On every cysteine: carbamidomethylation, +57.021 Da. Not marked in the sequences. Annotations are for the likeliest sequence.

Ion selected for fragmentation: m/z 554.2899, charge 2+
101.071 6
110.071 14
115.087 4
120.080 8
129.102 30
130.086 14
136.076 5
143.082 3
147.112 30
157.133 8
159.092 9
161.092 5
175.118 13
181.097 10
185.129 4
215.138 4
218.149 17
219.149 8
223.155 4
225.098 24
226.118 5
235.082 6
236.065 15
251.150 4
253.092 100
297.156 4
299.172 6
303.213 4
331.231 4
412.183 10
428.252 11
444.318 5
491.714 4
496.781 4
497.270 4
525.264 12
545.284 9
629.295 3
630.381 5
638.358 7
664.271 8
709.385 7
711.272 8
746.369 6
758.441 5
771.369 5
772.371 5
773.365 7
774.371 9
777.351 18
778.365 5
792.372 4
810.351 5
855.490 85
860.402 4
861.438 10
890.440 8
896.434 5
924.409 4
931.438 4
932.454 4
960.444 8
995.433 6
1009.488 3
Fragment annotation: 147.112: y_1 +K | 218.149: y_2 +A | 331.231: y_3 +I | 444.318: y_4 +I | 630.381: y_6 +AD | 758.441: y_7 +Q | 855.490: y_8 +P | 428.252: y_8²⁺ | 496.781: y_9²⁺ +H | 253.092: b_2 +DH | 664.271: b_6 | 777.351: b_7 +I | 890.440: b_8 +I | 129.102: y_1-H2O | 130.086: y_1-NH3 | 235.082: b_2-H2O | 225.098: a_2 | 545.284: prec-H2O²⁺ | 157.133: int IA-CO | 185.129: int IA | 226.118: int PQ | 297.156: int PQA | 412.183: int PQAD | 525.264: int PQADI | 101.071: imm Q | 110.071: imm H
Top hit: DHPQADIIAK
Match confidence: 0.90
Other possibilities: -
Mods: none
Chemical formula: C48H78N14O16
Theoretical neutral mass: 1106.5720 Da
Mass error: -6.1 ppm
Bond coverage: 8 of 9
Precursor neutral mass: 1106.565 Da
Residues whose order the peaks leave open: A5-D6

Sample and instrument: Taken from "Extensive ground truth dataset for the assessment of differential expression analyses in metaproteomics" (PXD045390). Peptides were generated by digestion with trypsin. Mass spectrometer: Orbitrap Exploris 480. Fragmentation method: HCD.